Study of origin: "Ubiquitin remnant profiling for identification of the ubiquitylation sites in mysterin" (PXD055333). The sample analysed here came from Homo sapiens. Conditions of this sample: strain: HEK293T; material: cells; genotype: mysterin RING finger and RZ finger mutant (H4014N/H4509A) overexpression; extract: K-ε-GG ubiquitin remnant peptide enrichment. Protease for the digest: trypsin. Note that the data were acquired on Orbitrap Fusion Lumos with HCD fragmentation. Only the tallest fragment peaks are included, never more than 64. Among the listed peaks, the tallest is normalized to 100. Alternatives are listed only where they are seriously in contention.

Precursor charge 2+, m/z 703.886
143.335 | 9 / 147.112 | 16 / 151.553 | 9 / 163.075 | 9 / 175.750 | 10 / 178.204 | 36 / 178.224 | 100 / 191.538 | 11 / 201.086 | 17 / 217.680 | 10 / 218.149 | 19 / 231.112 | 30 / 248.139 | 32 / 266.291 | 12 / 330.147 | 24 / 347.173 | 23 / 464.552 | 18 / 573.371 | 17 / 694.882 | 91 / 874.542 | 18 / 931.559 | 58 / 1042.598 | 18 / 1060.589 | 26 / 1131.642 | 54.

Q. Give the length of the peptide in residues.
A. It contains 12 residues.

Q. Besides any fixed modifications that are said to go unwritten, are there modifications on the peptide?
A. Yes - a diglycine remnant of ubiquitin on K9.

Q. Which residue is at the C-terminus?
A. Lysine, written K.

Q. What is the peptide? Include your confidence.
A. QFAEGSTLK[GG]LAK 0.99

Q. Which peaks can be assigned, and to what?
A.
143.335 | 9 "?" / 147.112 | 16 "y1" / 151.553 | 9 "?" / 163.075 | 9 "?" / 175.750 | 10 "?" / 178.204 | 36 "?" / 178.224 | 100 "?" / 191.538 | 11 "?" / 201.086 | 17 "internal AE" / 217.680 | 10 "?" / 218.149 | 19 "y2" / 231.112 | 30 "?" / 248.139 | 32 "a2" / 266.291 | 12 "?" / 330.147 | 24 "b3-NH3" / 347.173 | 23 "b3" / 464.552 | 18 "?" / 573.371 | 17 "y4" / 694.882 | 91 "prec-H2O++" / 874.542 | 18 "y7" / 931.559 | 58 "y8" / 1042.598 | 18 "y9-H2O" / 1060.589 | 26 "y9" / 1131.642 | 54 "y10".

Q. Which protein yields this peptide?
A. Protein unc-45 homolog A (UNC45A, Q9H3U1), residues 517 to 528.

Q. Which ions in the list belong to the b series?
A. b3.

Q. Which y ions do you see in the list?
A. y1, y2, y4, y7, y8, y9 and y10.